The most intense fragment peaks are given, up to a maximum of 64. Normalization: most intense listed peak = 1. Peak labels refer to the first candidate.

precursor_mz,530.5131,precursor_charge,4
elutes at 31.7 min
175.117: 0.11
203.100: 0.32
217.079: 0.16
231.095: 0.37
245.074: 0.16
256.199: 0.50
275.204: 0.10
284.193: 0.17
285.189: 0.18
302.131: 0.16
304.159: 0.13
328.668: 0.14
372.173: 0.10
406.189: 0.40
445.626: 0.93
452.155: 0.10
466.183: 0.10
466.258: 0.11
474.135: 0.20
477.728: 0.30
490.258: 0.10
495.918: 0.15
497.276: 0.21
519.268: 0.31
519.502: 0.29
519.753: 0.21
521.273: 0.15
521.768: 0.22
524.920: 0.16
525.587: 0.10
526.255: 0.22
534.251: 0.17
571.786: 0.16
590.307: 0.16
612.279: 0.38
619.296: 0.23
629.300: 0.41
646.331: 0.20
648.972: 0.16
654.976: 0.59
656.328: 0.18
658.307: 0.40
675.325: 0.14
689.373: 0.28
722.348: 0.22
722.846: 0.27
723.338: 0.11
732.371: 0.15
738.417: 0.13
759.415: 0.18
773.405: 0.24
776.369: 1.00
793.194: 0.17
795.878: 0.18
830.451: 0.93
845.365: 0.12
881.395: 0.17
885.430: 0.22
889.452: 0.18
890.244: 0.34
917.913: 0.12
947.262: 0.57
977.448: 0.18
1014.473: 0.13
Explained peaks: y(4) at 406.189, y(5) at 519.268, y(6) at 656.328, y(6)++ at 328.668, y(9) at 885.430, y(10) at 1014.473, y(11)++ at 571.786, y(12)++ at 629.300, y(14)++ at 722.348, y(15)++ at 795.878, y(17)++ at 917.913, y(17)+++ at 612.279, b(2) at 285.189, b(8) at 977.448, b(14)+++ at 534.251, b(18)+++ at 658.307, y(3)-NH3 at 302.131, b(13)-H2O++ at 723.338, p-NH3++++ at 526.255, y(14)++ 13C at 722.846
Candidates, best first:
#1 VK[Carbamidomethyl]DEFSVDKEASAHISGDK, 55%
#2 [Carbamidomethyl]-VKDEFSVDKEASAHISGDK, 15%
#3 something unlisted, 30%
Too few site-determining ions to place the modification firmly.

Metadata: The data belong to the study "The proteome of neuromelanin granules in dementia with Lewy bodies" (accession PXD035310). In terms of species, the sample is from Homo sapiens. Laser microdissected neuromelanin granules or surrounding substantia nigra tissue; formic acid, sonication, DTT/iodoacetamide, trypsin digestion; nano LC C18 105 min gradient on Orbitrap Fusion Lumos, DDA with HCD or PRM; label-free quantification. Digestion: trypsin. The measurements used Orbitrap Fusion Lumos as the mass spectrometer and HCD for fragmentation.